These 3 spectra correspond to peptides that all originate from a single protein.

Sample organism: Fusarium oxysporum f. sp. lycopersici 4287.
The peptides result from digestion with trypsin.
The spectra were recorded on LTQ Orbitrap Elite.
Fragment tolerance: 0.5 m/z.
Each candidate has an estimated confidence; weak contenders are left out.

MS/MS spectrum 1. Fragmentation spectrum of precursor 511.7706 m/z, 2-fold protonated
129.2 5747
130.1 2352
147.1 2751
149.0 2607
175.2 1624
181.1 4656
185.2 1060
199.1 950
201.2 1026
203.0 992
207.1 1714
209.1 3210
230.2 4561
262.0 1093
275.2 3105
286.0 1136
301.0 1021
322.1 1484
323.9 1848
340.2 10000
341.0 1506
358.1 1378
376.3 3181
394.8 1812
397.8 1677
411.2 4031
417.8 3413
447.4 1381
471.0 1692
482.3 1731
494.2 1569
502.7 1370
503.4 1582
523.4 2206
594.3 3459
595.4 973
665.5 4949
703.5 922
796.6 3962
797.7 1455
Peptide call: EPMAAFTKK
Certainty: very strong
Matched peaks:
y1-18 129.2
y1 147.1
a2 199.1
b2-18 209.1
y2 275.2
b3-18 340.2
b3 358.1
y3 376.3
b4-18 411.2
y8^2+ 447.4
b5-18 482.3
precursor-18^2+ 502.7
y4 523.4
y5 594.3
y5 isotope 595.4
y6 665.5
y7 796.6
y7 isotope 797.7

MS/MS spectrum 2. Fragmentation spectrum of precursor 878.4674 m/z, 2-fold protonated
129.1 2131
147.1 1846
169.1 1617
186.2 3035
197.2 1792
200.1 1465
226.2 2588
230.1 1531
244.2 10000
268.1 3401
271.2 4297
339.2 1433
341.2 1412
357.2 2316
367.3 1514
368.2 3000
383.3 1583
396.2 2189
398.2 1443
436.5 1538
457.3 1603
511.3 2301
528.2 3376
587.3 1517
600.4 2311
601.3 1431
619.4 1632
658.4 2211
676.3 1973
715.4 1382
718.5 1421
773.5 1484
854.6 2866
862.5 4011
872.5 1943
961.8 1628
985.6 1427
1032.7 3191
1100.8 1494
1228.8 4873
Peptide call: AGGLNDPVAVFDGSVIPK
Certainty: very strong
Matched peaks:
b2 129.1
y1 147.1
b3 186.2
y2-18 226.2
y2 244.2
a4 271.2
y3-18 339.2
y3 357.2
b5-17 396.2
b6-17 511.3
b6 528.2
y6 600.4
y7 715.4
y8 862.5
y9 961.8
y10 1032.7
y12 1228.8

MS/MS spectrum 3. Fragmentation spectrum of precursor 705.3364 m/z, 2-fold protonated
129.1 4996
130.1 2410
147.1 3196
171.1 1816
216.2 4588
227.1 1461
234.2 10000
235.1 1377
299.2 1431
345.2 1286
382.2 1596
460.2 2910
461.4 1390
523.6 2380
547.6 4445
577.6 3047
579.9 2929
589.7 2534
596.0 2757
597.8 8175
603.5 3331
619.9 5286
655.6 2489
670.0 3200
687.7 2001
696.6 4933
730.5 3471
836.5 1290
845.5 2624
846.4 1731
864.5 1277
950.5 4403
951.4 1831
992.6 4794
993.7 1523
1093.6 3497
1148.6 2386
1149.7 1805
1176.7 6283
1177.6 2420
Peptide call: AGSTTFDRNPESK
Certainty: very strong
Matched peaks:
b2 129.1
y1 147.1
b3 216.2
y2 234.2
b4-18 299.2
y3-18 345.2
y4 460.2
y9^2+ 547.6
y10^2+ 597.8
y12^2+ 670.0
precursor-18^2+ 696.6
y6 730.5
b8 836.5
y7 845.5
y7 isotope 846.4
b9 950.5
b9 isotope 951.4
y8 992.6
y8 isotope 993.7
y9 1093.6
a11 1148.6
b11 1176.7

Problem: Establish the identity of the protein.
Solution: Beta-fructofuranosidase (FOXG_03211, A0A0J9UI82).

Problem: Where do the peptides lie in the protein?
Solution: AGGLNDPVAVFDGSVIPK (104-121), EPMAAFTKK (435-443), AGSTTFDRNPESK (456-468).

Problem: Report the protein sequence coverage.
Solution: The covered part amounts to 40 of 619 residues (6%).